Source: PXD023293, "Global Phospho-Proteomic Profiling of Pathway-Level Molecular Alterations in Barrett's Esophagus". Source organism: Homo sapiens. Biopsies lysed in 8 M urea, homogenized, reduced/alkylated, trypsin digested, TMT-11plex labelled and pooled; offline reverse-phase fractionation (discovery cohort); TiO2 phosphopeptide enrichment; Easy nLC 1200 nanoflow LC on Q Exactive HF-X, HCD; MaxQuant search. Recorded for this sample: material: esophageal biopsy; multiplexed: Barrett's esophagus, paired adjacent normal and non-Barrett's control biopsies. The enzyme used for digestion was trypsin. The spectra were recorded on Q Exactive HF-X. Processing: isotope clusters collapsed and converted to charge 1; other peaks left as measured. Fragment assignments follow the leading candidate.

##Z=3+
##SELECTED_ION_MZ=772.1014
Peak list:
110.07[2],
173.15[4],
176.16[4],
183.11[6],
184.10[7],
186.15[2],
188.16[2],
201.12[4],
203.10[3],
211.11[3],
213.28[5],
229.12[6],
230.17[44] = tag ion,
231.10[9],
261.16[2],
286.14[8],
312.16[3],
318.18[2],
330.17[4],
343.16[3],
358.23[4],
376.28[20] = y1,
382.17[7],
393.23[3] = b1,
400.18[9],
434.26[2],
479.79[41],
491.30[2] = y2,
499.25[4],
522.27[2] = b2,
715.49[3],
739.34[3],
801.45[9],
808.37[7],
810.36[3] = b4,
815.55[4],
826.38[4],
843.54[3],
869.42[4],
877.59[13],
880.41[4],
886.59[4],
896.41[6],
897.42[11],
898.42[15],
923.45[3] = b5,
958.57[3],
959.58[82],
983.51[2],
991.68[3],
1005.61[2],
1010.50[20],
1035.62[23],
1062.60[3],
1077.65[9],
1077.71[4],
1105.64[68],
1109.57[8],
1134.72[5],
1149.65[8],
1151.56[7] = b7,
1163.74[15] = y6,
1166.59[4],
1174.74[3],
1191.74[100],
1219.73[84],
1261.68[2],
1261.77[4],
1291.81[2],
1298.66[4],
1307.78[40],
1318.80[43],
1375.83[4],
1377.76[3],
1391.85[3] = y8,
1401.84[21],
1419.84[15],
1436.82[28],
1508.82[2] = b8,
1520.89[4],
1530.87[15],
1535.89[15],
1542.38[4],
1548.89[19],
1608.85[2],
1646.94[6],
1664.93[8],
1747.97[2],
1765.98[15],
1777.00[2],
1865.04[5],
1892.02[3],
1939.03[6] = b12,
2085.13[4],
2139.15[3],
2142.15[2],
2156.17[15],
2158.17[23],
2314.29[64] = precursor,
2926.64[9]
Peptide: [+229.1629]-YEC[+57.0215]QLIDK[+229.1629]TTLDK[+229.1629] (75%)